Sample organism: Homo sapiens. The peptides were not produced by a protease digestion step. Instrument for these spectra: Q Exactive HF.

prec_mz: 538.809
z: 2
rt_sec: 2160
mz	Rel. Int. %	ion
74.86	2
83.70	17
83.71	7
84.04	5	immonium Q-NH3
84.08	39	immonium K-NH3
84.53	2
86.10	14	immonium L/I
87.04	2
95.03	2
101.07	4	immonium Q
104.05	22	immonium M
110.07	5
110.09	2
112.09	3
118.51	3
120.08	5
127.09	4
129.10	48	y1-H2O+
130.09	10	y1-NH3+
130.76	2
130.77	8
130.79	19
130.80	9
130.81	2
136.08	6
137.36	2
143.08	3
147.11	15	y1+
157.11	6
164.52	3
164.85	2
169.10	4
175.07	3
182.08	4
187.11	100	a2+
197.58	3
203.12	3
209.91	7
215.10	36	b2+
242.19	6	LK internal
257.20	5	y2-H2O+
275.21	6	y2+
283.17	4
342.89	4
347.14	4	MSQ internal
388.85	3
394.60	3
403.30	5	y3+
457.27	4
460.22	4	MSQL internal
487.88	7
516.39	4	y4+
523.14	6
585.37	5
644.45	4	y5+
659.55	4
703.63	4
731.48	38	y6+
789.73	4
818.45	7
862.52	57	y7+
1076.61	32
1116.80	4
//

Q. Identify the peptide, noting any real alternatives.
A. DVMSQLKKK
Reliability: very high
Lower-ranked matches: n/a

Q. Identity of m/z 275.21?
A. At m/z 275.21: y2+, corresponding to the last 2 residues (KK), charge 1+.